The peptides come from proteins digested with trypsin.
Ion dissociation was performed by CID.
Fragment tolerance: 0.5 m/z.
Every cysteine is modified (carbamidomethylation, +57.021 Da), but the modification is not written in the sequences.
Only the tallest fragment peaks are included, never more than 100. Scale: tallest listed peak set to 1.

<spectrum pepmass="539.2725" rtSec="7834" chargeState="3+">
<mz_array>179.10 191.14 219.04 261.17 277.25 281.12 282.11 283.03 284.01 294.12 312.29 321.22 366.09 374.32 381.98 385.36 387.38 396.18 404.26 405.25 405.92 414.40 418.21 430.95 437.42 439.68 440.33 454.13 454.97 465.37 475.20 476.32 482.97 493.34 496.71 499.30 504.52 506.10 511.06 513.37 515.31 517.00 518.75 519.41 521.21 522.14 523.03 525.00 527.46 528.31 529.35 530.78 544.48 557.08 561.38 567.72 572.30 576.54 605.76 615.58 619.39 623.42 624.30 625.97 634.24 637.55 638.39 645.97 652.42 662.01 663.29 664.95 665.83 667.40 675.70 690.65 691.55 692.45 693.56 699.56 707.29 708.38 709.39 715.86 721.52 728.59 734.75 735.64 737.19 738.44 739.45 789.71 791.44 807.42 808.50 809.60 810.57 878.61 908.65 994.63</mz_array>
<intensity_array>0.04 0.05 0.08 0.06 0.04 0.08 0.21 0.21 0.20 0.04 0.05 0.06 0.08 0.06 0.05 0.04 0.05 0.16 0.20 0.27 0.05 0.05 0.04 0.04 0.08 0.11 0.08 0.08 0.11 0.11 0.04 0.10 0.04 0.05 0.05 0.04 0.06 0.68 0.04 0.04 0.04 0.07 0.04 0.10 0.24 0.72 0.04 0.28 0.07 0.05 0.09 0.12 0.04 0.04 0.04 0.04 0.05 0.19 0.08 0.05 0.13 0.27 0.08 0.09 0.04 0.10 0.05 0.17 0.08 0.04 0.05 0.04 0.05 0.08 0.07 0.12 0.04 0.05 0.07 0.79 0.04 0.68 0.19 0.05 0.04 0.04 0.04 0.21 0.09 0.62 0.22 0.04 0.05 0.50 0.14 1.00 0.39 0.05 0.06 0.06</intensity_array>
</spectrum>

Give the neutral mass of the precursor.
1614.796 Da, the result of (m/z minus 1.00728) times 3.

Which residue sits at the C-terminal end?
K, lysine.

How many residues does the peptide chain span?
15 residues long.

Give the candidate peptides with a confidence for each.
AFFVGDAVADFSLEK, probability 99%

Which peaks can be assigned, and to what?
476.32 y4, 623.42 y5, 738.44 y6, 809.60 y7, 405.25 y7^2, 454.97 y8^2, 576.54 y11^2, 625.97 y12^2, 699.56 y13^2, 465.37 b4, 708.38 b7, 807.42 b8, 404.26 b8^2, 439.68 b9^2, 735.64 b14^2, 619.39 b6-18, 191.14 a2, 624.30 y5+i, 709.39 b7+i, 739.45 y6+i, 808.50 b8+i, 810.57 y7+i

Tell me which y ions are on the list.
y4, y5, y6, y7, y8, y11, y12 and y13.

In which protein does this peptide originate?
Isochorismatase (dhbB, P45743), residues 171 to 185.

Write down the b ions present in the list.
b4, b7, b8, b9 and b14.